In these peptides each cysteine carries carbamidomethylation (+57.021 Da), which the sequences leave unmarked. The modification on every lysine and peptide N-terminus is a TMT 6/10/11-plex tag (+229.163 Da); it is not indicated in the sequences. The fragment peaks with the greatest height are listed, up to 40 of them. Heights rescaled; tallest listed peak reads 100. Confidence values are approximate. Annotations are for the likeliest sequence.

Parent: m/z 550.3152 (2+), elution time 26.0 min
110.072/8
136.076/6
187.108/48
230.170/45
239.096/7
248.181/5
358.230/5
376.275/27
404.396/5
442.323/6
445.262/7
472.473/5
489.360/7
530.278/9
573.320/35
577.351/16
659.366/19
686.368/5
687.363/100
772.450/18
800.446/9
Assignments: y2 (187.108), whole tag (230.170), b2 (358.230), b3 (445.262), b4 (573.320), a5 (659.366), b5 (687.363), a6 (772.450), b6 (800.446)
Top hit: GASQNIIPA
Match probability: 99%
Formula: C45[13C]4H83N12[15N]O15; Theoretical neutral mass: 1098.6236 Da; Precursor error: -7.1 ppm; Share of listed intensity explained: 73%; Precursor neutral mass: 1098.616 Da; Cleavage: one end was not made by the enzyme

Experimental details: Sample origin: Danio rerio. The sample: material: liver; time: 21 days exposure. The proteins had been digested by trypsin. Mass spectrometer: Q Exactive.